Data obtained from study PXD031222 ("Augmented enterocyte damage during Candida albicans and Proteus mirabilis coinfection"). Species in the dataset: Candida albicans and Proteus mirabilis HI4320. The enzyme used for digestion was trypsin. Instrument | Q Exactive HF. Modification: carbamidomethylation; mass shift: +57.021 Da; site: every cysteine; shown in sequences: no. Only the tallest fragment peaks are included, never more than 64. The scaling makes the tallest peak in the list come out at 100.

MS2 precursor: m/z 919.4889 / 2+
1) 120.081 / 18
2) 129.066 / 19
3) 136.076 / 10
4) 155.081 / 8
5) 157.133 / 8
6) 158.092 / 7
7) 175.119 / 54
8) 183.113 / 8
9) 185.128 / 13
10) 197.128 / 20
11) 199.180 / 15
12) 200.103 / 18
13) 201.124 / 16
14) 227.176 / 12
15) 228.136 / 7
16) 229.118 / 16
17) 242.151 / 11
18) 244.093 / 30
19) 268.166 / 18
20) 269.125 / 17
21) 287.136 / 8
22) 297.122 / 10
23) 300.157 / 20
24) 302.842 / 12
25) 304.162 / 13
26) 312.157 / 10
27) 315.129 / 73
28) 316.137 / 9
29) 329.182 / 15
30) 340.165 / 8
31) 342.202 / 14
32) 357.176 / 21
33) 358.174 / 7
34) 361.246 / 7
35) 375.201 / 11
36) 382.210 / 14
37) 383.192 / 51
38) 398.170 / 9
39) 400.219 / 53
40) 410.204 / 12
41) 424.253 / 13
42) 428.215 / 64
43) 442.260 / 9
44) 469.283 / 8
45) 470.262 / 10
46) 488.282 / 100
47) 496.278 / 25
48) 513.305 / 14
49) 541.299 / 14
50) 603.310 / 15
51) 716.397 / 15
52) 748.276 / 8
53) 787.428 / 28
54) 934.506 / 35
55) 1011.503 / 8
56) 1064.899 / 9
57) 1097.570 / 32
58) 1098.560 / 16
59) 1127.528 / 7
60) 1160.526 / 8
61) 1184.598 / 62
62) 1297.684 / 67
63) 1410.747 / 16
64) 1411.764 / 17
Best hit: AGADLILSYFALDLAER [secure]
Mods: none
Elemental formula: C84H132N20O26
Calculated monoisotopic mass: 1836.9622 Da
Share of listed intensity explained: 74%
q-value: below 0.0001
From protein: Delta-aminolevulinic acid dehydratase (hemB, B4EX90)
Location: 306-322
Observed mass: 1836.963 Da
Order not fixed by the main ion series: A1-G2
Fragment ions: 488.282 -> y4, 315.129 -> b4, 1297.684 -> y11, 428.215 -> b5, 1184.598 -> y10, 175.119 -> y1, 400.219 -> a5, 934.506 -> y8, 1097.570 -> y9, 244.093 -> int GAD, 787.428 -> y7, 357.176 -> int GADL, 300.157 -> int ADL, 129.066 -> b2, 200.103 -> b3, 120.081 -> imm(F), 229.118 -> int DL, 1410.747 -> y12, 201.124 -> int LS, 199.180 -> int LI-28, 603.310 -> y5, 716.397 -> y6, 513.305 -> a6, 342.202 -> int DLI, 541.299 -> b6, 304.162 -> y2, 185.128 -> int AL, 227.176 -> int LI, 410.204 -> b5-18, 375.201 -> y3, 297.122 -> b4-18, 136.076 -> imm(Y), 398.170 -> int SYF, 157.133 -> int AL-28, 183.113 -> int LS-18, 287.136 -> y2-17, 158.092 -> y1-17, 358.174 -> y3-17